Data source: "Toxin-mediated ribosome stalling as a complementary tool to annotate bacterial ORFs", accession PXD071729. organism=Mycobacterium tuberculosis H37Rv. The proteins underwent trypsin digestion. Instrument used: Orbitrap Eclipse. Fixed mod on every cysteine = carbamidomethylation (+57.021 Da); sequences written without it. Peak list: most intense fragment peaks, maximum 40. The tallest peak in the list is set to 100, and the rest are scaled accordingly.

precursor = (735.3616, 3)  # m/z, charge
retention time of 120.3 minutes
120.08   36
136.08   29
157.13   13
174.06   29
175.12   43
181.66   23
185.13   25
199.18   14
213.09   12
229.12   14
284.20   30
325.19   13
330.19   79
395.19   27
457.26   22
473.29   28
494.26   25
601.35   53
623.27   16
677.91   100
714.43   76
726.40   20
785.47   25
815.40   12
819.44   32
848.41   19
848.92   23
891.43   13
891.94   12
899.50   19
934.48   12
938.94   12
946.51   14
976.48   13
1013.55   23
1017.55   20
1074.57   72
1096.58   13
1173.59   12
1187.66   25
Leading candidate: PSPNLPPGFDFTDPAIYAER
Assignment confidence: 0.60
Other possibilities: none found
Measured neutral mass: 2203.063 Da
Annotation:
ion	m/z
imm. F	120.08
imm. Y	136.08
y1	175.12
y7	819.44
y15^2	848.41
y15^2 iso1	848.92
y8	934.48